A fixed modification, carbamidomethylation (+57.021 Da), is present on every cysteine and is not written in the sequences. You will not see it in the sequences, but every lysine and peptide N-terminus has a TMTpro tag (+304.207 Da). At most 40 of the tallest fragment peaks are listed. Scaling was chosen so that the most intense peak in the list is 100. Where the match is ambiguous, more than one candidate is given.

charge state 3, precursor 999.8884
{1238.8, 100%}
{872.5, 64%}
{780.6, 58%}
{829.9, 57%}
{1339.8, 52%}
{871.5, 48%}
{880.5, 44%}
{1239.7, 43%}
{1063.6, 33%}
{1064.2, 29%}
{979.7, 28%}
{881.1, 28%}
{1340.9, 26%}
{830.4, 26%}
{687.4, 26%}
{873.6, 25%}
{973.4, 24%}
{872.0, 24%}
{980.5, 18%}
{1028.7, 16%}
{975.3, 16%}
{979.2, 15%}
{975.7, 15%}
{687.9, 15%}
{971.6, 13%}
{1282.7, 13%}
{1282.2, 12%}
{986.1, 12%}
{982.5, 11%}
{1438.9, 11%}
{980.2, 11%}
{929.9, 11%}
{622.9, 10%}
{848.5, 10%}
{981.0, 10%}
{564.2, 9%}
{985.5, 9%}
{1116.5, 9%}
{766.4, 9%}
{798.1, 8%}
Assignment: LISHM[+15.9949]GSVVEWVTPLGVPVIQPYR (good)
Modified residues: oxidation on M5; Explained intensity: 64%; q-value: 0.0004; Protein's organism: Homo sapiens; Precursor neutral mass: 2996.643 Da; Residues the ladder does not order: L1-V9, P14-L15, P18-R24
Ion assignments:
{1238.8, 100%} = y11
{872.5, 64%} = y7
{780.6, 58%} = b11^2+
{829.9, 57%} = b12^2+
{1339.8, 52%} = y12
{871.5, 48%} = b13-H2O^2+
{880.5, 44%} = b13^2+
{1239.7, 43%} = y11 13C
{1063.6, 33%} = b17^2+
{1064.2, 29%} = n/a
{979.7, 28%} = n/a
{881.1, 28%} = n/a
{1340.9, 26%} = y12 13C
{830.4, 26%} = n/a
{687.4, 26%} = b10^2+
{873.6, 25%} = y7 13C
{973.4, 24%} = n/a
{872.0, 24%} = n/a
{980.5, 18%} = n/a
{1028.7, 16%} = y9
{975.3, 16%} = n/a
{979.2, 15%} = n/a
{975.7, 15%} = n/a
{687.9, 15%} = n/a
{971.6, 13%} = y8
{1282.7, 13%} = n/a
{1282.2, 12%} = n/a
{986.1, 12%} = n/a
{982.5, 11%} = n/a
{1438.9, 11%} = y13
{980.2, 11%} = n/a
{929.9, 11%} = n/a
{622.9, 10%} = b9^2+
{848.5, 10%} = n/a
{981.0, 10%} = n/a
{564.2, 9%} = n/a
{985.5, 9%} = b15^2+
{1116.5, 9%} = n/a
{766.4, 9%} = n/a
{798.1, 8%} = n/a

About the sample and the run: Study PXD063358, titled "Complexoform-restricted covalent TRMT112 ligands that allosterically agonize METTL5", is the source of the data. Sample from Homo sapiens. Experimental condition: strain: Ramos; material: cells; extract: streptavidin enrichment of probe-labelled proteins (protein-directed ABPP); method: TMT multiplex, MS3, Orbitrap; multiplexed conditions: DMSO or competitors FWG-1A, FWG-1B, FWG-2A, FWG-2B (50 µM, 3 h) followed by alkyne probes FWG-3A, FWG-3B, FWG-4A, FWG-4B (10 µM, 1 h); fraction: 01. The digesting enzyme was trypsin. Fragmentation was done with CID. Fragment m/z values are accurate only to about 0.5.